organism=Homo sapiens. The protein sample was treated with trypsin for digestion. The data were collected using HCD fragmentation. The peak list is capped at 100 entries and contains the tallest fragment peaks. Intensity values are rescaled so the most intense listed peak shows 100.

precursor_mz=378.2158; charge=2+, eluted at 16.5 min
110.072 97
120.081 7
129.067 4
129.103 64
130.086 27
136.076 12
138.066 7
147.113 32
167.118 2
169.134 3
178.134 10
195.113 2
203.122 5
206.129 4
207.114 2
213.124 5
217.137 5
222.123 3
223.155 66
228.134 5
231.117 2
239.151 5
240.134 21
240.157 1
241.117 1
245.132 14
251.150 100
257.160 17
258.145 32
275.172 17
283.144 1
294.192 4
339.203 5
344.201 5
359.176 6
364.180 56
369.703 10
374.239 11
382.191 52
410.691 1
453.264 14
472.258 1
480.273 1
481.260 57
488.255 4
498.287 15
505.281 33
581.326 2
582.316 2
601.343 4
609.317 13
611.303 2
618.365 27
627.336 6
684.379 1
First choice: HLMVQK, 98%
Precursor mass error: +1.4 ppm
Intensity explained: 86%
Protein's organism: Homo sapiens
Measured neutral mass: 754.417 Da
Peaks accounted for: {"Imm-H": 110.072, "y1-H2O+": 129.103, "y1-NH3+": 130.086, "y1+": 147.113, "internal MV-CO": 203.122, "internal LM-CO": 217.137, "a2+": 223.155, "internal VQ": 228.134, "internal MV": 231.117, "internal LM": 245.132, "b2+": 251.150, "y2-H2O+": 257.160, "y2-NH3+": 258.145, "y2+": 275.172, "internal LMV": 344.201, "internal MVQ": 359.176, "b3-H2O+": 364.180, "p-NH3++": 369.703, "y3+": 374.239, "b3+": 382.191, "a4+": 453.264, "internal LMVQ": 472.258, "b4+": 481.260, "y4-NH3+": 488.255, "y4+": 505.281, "a5+": 581.326, "y5-NH3+": 601.343, "b5+": 609.317, "y5+": 618.365}